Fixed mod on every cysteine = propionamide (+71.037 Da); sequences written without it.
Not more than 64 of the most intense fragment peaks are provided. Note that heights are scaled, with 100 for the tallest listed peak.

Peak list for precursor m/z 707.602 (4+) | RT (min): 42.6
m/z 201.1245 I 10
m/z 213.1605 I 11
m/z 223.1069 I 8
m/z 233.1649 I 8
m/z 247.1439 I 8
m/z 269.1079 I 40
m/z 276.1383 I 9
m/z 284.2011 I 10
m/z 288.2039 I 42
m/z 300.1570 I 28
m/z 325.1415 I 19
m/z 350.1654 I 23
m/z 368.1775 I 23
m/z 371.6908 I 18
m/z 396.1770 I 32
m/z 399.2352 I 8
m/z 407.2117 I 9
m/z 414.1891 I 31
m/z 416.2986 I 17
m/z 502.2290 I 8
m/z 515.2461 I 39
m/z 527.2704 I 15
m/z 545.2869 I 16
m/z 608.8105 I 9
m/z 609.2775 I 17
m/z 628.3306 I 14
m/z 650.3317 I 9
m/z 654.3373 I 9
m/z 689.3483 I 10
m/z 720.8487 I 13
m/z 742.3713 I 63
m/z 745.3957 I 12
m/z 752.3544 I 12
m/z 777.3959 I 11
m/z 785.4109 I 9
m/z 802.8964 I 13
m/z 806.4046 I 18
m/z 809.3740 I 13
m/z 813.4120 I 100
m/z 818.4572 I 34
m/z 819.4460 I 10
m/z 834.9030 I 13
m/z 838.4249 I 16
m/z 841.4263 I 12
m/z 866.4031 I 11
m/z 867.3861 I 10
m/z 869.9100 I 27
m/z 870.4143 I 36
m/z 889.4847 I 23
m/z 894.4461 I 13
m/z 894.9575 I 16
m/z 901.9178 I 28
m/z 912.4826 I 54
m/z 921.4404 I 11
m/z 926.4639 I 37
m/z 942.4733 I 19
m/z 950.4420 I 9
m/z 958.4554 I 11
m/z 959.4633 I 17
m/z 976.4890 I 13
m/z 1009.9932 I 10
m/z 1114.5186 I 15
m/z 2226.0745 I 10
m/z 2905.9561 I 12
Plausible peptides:
* HMVFLGGAVLADIM[+15.9949]KDKDNFWM[+15.9949]TR (prob. 0.90)
Share of listed intensity explained: 44% | Backbone bonds with an ion: 10 of 23 | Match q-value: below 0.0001 | Species: Homo sapiens | Order not shown by the fragments: H1-M2, D12-F20, W21-R24
Fragment matches:
269.1079 b2
300.1570 int(LAD)
350.1654 b3-H2O
368.1775 b3
371.6908 b7++
407.2117 b8++
515.2461 b4
545.2869 y4-CH4SO
609.2775 y4
628.3306 b5
742.3713 b7
785.4109 a8
813.4120 b8
866.4031 y13++
901.9178 y14++
912.4826 b9
926.4639 y15-CH4SO++
958.4554 y15++

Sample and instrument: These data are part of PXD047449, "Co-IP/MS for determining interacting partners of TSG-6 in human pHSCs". Sampled organism(s): Homo sapiens. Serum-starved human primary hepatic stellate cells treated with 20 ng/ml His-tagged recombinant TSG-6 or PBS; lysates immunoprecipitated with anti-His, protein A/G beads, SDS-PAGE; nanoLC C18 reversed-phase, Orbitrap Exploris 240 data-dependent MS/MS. Experimental condition: material: primary hepatic stellate cells; treatment: vehicle (PBS); time: 2 h; extract: anti-His tag co-immunoprecipitation. The enzyme used for digestion was trypsin. Fragmentation type: HCD.